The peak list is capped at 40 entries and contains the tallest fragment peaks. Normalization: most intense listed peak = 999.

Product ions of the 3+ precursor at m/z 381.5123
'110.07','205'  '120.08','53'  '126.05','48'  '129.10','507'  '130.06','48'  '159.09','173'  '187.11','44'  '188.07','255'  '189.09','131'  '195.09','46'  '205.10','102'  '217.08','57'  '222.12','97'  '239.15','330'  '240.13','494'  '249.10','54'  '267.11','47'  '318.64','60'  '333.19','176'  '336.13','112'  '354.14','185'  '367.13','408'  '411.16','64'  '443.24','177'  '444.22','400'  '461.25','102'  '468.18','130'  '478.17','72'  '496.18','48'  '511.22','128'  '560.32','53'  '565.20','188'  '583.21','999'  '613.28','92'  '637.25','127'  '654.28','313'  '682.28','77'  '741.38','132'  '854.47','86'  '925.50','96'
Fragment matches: 205.10 = y1 | 333.19 = y2 | 461.25 = y3 | 560.32 = y4 | 217.08 = b2 | 354.14 = b3 | 411.16 = b4 | 468.18 = b5 | 583.21 = b6 | 682.28 = b7 | 443.24 = y3-H2O | 444.22 = y3-NH3 | 336.13 = b3-H2O | 565.20 = b6-H2O | 189.09 = a2 | 654.28 = a7 | 195.09 = int(HG) | 249.10 = int(EH-H2O) | 267.11 = int(EH) | 367.13 = int(HGGD) | 110.07 = imm H | 159.09 = imm W
Best hit: SEHGGDVQKW
ID confidence: high
Molecular formula: C49H71N15O17; Calculated mass: 1141.5152 Da; Intensity explained: 61%; Backbone bonds with an ion: 8 of 9; Source protein: Interleukin-2 receptor subunit beta (IL2RB, P14784); Species: Homo sapiens; Neutral mass: 1141.515 Da; Residues whose order the peaks leave open: S1-E2
Likely also present: SEALKDRHW/3 at m/z 381.20, with 613.28 = y4 | 741.38 = y5 | 854.47 = y6 | 925.50 = y7

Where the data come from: The origin of the sample is Homo sapiens. Sample conditions: strain: C8166; material: T cell line cells; treatment: HIV-1 IIIB infection; extract: HLA class I-bound peptides (W6/32 immunoprecipitation). The peptides went into the measurement without being digested by a protease. Spectra were acquired on Orbitrap Fusion Lumos.